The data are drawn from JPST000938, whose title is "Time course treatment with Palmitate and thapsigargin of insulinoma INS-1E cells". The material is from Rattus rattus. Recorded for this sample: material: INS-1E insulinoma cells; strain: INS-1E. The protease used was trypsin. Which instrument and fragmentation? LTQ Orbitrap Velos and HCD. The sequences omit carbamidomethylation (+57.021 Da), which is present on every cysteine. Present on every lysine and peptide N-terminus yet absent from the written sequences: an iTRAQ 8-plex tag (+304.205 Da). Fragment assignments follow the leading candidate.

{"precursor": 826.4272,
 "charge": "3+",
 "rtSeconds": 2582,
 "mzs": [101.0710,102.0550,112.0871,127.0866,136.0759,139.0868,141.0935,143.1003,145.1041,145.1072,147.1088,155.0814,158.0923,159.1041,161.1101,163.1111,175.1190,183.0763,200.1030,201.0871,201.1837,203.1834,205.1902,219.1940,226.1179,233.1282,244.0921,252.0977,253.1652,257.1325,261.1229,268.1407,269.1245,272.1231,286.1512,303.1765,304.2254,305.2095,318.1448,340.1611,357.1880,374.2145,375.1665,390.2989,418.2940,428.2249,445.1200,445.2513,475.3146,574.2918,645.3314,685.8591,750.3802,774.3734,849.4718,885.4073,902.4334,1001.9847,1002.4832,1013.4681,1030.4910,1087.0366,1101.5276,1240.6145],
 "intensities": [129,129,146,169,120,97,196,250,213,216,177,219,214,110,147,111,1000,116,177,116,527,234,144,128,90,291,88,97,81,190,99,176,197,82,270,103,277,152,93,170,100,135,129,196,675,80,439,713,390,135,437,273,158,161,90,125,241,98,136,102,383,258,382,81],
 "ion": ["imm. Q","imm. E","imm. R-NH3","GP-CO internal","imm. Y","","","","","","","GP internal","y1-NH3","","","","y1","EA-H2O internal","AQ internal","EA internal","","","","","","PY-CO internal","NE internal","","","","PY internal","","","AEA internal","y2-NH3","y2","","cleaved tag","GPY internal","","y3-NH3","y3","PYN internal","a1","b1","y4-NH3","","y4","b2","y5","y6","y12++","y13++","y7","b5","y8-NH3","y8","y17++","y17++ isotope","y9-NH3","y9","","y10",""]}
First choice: LGPYNEELRAQQEAEAAQR
ID confidence: near certain, 99%
Also possible: none close
PTMs: only the fixed ones
Elemental formula: C98[13C]7H169N32[15N]O36
Backbone bonds with an ion: 15 of 18
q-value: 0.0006
Residues the ladder does not order: P3-N5, L8-R9